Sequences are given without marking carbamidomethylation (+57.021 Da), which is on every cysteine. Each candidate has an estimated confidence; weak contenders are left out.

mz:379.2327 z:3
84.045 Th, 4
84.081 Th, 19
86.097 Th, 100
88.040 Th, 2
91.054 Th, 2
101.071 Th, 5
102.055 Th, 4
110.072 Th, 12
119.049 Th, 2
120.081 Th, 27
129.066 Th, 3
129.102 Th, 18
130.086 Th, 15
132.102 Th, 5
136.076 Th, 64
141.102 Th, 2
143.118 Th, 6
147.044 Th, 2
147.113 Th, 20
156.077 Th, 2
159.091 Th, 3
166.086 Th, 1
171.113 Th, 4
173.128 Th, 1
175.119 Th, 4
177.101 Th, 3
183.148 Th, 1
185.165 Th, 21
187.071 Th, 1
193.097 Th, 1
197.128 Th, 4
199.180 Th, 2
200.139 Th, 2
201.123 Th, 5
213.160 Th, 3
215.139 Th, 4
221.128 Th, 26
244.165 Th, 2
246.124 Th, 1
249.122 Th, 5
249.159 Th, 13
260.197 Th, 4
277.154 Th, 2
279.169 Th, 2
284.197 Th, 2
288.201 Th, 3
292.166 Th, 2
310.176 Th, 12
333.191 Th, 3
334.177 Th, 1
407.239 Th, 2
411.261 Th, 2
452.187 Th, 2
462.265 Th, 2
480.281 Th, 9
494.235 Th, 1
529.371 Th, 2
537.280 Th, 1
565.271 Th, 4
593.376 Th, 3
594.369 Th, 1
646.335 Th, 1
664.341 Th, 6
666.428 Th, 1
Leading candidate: LVAGEHGLVIK, probability 0.99
Molecular formula: C52H90N14O14
Calculated monoisotopic mass: 1134.6761 Da
Error: +0.2 ppm
Backbone bonds with an ion: 7 of 10
Protein's organism: Danio rerio
Neutral mass: 1134.676 Da
Ion assignments: 84.045 immonium E-H2O, 84.081 immonium K-NH3, 86.097 immonium L/I, 102.055 immonium E, 110.072 immonium H, 129.102 y1-H2O, 130.086 y1-NH3, 147.113 y1, 185.165 a2, 213.160 b2, 260.197 y2, 284.197 b3, 407.239 int(HGLV), 462.265 y9^2, 529.371 y5, 646.335 b7-H2O, 664.341 b7, 666.428 y6

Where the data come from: Sample: Danio rerio. Experimental condition: material: whole larvae; time: 6 days post fertilization. Protease used: trypsin. Mass spectrometer: Q Exactive.